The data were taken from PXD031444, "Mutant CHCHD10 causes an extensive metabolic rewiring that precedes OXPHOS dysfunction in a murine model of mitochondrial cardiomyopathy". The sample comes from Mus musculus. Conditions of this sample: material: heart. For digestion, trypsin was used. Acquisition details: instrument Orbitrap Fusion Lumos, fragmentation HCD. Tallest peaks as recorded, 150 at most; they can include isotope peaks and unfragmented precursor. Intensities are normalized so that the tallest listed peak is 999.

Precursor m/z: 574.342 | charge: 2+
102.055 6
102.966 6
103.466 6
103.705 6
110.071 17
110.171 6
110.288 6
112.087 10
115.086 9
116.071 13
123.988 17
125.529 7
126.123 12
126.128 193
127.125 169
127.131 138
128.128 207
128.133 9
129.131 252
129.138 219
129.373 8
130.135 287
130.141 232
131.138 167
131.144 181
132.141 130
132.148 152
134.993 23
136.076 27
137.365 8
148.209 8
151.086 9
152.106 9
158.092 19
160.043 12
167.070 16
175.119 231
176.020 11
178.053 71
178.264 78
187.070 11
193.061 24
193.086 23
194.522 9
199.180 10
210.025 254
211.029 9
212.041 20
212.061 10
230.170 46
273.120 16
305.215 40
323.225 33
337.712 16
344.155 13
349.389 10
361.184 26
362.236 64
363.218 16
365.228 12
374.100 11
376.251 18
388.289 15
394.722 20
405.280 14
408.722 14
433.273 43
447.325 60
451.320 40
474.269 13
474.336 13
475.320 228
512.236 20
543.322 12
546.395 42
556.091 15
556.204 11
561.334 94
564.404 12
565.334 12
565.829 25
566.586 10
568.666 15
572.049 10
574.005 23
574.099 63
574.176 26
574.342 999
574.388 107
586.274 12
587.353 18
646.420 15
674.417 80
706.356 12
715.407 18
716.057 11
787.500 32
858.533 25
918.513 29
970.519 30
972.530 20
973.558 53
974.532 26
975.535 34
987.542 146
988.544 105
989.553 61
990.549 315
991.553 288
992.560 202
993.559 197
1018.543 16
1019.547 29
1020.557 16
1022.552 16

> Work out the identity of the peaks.
- 112.087: R-NH3 immonium
- 126.123: tag reporter
- 126.128: tag reporter
- 127.125: tag reporter
- 127.131: tag reporter
- 128.128: tag reporter
- 128.133: tag reporter
- 129.131: tag reporter
- 129.138: tag reporter
- 130.135: tag reporter
- 130.141: tag reporter
- 131.138: tag reporter
- 131.144: tag reporter
- 132.141: tag reporter
- 132.148: tag reporter
- 158.092: y1-NH3
- 175.119: y1
- 273.120: y2-NH3
- 305.215: cleaved tag
- 344.155: y3-NH3
- 361.184: y3
- 405.280: a1
- 433.273: b1
- 474.269: y4
- 543.322: b2-H2O
- 561.334: b2
- 565.334: precursor-H2O++
- 565.829: precursor-NH3++
- 574.342: precursor++
- 587.353: y5
- 646.420: a3
- 674.417: b3
- 715.407: y6
- 787.500: b4
- 858.533: b5
- 973.558: b6

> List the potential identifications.
(tmtpro)-QQLLADR - confident, 98%